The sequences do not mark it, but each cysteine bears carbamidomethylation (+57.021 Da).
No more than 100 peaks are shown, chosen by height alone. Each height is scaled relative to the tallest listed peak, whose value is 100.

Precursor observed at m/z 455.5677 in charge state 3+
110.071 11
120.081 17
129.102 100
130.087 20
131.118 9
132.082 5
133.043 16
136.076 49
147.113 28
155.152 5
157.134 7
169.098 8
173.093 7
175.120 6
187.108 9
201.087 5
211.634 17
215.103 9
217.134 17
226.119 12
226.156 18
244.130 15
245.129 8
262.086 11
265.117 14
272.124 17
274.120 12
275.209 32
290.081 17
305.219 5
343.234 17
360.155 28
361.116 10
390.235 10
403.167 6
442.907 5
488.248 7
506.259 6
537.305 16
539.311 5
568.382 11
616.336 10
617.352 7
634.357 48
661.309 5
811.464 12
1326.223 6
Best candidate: ICEATGVPFDKK (0.99)
Mods: only the fixed ones; Elemental formula: C60H97N15O19S; Mass error: +0.5 ppm; Explained intensity: 50%; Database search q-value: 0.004; Protein match: Small ribosomal subunit protein uS13 (rpsM, Q0K642); Protein's organism: Cupriavidus necator; Precursor neutral mass: 1363.681 Da
Fragment ions:
imm F 120.081
y1-18 129.102
y1-17 130.087
imm C(cam) 133.043
y1 147.113
y3-17^2 187.108
b2 274.120
y2 275.209
int PFD 360.155
int CEA 361.116
y3 390.235
b3 403.167
int PFDK 488.248
y4 537.305
y5 634.357

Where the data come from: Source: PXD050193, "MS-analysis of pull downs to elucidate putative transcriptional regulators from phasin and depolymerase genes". The sample comes from Cupriavidus necator H16. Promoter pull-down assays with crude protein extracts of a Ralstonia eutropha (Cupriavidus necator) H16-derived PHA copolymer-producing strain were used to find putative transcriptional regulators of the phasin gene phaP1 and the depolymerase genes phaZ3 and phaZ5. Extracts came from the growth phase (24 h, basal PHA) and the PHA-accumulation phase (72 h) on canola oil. Conditions of this sample: strain: Re2058/pCB113 (derived from H16); material: promoter pull-down eluate from crude protein extract; medium: mineral salts medium with canola oil and urea; treatment: promoter DNA pull-down. Proteins were digested with trypsin. Instrument of acquisition: Q Exactive HF. Peaks come from MaxQuant's processed lists, in which most multiply charged fragments are given as 1+.